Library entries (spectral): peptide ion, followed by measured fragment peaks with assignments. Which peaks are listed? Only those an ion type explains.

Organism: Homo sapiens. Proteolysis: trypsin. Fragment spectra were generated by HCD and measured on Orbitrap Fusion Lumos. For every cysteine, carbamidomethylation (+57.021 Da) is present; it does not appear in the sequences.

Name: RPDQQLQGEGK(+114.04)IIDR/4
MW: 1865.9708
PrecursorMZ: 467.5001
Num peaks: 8
175.119 37 y(1)
290.146 47 y(2)
369.189 56 b(3)
403.230 69 y(3)
497.247 53 b(4)
516.314 100 y(4)
556.297 68 y(9)-H2O++
625.308 85 b(5)
Reliability: confident, 99%

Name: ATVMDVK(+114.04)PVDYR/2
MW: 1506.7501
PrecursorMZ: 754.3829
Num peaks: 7
254.149 54 b(3)-H2O
338.183 100 y(2)
649.330 99 y(5)
891.470 56 y(6)
990.541 41 y(7)
1105.570 81 y(8)
1236.615 58 y(9)
Reliability: confident, 99%